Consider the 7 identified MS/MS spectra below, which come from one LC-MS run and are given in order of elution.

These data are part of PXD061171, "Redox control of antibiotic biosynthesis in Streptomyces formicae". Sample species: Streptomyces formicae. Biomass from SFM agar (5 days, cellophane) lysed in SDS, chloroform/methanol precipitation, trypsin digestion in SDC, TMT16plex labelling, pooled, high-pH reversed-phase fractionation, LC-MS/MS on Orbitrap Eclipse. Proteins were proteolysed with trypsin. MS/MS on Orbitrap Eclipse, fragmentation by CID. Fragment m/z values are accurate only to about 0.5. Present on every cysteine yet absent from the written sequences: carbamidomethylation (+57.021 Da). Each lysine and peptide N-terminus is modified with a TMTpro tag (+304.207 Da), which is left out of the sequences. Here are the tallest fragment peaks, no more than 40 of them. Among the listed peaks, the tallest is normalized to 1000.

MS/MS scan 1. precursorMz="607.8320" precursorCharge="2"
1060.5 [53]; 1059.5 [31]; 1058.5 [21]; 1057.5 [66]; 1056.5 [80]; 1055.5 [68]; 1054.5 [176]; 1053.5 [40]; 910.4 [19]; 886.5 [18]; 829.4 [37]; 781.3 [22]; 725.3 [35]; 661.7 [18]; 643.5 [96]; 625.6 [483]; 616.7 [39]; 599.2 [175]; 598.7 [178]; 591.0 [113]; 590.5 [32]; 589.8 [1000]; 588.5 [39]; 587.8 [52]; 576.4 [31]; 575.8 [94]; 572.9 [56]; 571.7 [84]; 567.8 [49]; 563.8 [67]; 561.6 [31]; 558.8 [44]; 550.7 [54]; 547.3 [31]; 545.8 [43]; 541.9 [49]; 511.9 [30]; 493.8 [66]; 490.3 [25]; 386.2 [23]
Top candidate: GQGPGQGPGR
Confidence: 90%
Annotated peaks: 598.7 is precursor-18^2; 829.4 is b6; 725.3 is y8; 547.3 is b3; 490.3 is b2; 386.2 is y4; 886.5 is b7

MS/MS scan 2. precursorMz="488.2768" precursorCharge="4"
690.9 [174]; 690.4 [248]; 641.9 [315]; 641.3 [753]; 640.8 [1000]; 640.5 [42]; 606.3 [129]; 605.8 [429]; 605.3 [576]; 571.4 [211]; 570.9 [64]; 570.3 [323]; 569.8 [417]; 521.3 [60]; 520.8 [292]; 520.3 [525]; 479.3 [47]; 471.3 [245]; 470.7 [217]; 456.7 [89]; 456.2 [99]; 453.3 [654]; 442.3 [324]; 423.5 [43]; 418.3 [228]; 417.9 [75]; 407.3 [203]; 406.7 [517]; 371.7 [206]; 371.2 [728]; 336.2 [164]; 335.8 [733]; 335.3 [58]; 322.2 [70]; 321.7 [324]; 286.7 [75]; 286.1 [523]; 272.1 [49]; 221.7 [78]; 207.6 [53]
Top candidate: HEVAAVVTRPDAPAGR
Confidence: 99%
Annotated peaks: 640.8 is y13^2; 335.8 is b3^2; 371.2 is b4^2; 453.3 is y5-18; 605.3 is y12^2; 520.3 is y10^2; 286.1 is b2^2 or y3-17; 406.7 is b5^2; 569.8 is y11^2; 442.3 is b1; 690.4 is y14^2; 471.3 is y5; 470.7 is y9^2; 456.7 is b6^2; 221.7 is b1^2

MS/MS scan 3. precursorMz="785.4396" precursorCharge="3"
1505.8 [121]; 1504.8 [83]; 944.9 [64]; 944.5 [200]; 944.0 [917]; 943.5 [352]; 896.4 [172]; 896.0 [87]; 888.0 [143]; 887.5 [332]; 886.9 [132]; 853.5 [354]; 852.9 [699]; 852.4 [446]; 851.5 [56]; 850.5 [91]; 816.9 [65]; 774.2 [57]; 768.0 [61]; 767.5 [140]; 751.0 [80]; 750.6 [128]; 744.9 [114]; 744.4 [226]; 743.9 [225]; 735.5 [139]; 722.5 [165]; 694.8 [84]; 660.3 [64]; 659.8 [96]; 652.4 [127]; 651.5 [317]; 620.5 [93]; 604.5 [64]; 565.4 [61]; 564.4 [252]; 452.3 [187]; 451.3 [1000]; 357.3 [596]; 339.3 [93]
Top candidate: TTLDPQTQESVQASIK
Confidence: 90%
Annotated peaks: 451.3 is y1; 852.9 is b13^2; 943.5 is b15-18^2 or b6-17; 651.5 is y3; 564.4 is y2; 743.9 is b11-18^2; 452.3 is y1 isotope; 896.4 is b14^2; 722.5 is y4; 735.5 is b4; 886.9 is b14-18^2; 652.4 is y3 isotope; 659.8 is b9^2; 620.5 is b3; 850.5 is y5; 694.8 is b10-18^2 or b10-17^2; 1504.8 is b11; 816.9 is b12^2; 565.4 is y2 isotope; 851.5 is y5 isotope

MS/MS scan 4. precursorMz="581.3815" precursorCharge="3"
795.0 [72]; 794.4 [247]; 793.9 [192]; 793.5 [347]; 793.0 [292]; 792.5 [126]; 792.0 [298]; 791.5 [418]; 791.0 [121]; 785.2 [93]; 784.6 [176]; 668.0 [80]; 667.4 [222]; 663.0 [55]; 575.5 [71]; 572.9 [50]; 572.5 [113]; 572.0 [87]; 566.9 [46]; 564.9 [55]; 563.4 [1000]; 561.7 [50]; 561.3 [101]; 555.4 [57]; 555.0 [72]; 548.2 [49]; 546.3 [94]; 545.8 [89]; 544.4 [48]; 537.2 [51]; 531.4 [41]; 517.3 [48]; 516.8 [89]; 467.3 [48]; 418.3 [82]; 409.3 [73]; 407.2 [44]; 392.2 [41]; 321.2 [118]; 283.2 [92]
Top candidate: LITAVVKPHR
Confidence: 90%
Annotated peaks: 667.4 is b7^2; 784.6 is b9^2 or b5-18; 418.3 is b1; 409.3 is y3; 575.5 is precursor-18^3; 663.0 is y9^2; 531.4 is b2; 392.2 is y3-17

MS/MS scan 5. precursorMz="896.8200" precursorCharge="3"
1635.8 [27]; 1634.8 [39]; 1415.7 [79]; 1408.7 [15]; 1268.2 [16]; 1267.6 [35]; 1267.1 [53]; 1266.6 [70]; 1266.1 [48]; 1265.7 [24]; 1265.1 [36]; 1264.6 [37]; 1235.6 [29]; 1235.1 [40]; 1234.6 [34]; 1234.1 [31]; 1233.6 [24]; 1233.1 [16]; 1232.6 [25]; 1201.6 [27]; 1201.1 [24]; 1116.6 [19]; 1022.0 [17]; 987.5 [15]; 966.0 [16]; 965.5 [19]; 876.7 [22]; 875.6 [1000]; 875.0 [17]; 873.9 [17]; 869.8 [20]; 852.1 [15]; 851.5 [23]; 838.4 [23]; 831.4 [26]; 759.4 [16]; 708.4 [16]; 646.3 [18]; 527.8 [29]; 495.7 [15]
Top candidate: GM[+15.9949]LKPEYEEVELGTAEIR
Confidence: 90%
Annotated peaks: 1634.8 is y14; 527.8 is b4^2; 1635.8 is y14 isotope; 1201.1 is b16^2; 851.5 is b9^2; 1116.6 is y10; 1408.7 is y12; 987.5 is y9

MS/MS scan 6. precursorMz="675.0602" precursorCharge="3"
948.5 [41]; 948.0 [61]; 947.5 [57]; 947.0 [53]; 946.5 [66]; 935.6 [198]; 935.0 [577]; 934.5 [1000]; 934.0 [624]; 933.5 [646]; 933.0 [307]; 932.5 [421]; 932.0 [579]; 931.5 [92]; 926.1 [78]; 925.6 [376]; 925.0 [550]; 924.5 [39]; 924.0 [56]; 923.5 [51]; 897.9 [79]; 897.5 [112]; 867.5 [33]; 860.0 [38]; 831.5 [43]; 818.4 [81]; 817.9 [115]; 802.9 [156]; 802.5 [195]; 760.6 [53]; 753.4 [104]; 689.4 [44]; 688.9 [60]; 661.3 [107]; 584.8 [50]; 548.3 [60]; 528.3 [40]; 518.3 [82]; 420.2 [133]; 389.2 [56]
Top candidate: DQIVALKEEVDR
Confidence: 99%
Annotated peaks: 925.0 is b11^2; 802.5 is y11^2; 420.2 is b1; 817.9 is b9^2; 661.3 is b3; 753.4 is b8^2; 518.3 is y4; 688.9 is b7^2; 548.3 is b2; 389.2 is y3; 760.6 is b4; 831.5 is b5; 867.5 is b10^2

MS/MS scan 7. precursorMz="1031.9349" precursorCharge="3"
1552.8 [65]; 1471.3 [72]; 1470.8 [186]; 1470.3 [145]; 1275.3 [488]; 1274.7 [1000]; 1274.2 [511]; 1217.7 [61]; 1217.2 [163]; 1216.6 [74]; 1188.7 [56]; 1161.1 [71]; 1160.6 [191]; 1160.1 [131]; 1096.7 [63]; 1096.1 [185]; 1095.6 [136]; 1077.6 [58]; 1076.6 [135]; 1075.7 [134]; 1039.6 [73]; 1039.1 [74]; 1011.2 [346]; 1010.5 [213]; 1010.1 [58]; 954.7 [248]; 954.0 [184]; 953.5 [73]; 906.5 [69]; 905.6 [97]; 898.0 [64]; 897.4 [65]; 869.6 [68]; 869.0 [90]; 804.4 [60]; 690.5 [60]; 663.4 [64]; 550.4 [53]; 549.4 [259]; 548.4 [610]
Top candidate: GGGDELIKVEEGLLGIELDPK
Confidence: 99%
Annotated peaks: 548.4 is y2; 1274.2 is b19^2; 549.4 is y2 isotope; 1010.5 is b14^2; 1470.8 is y11-17; 1095.6 is b16^2; 1075.7 is y7; 1160.1 is b17^2; 905.6 is y5; 869.0 is b11^2; 1039.1 is b15^2; 953.5 is b13^2; 906.5 is y5 isotope; 663.4 is y3; 1188.7 is y8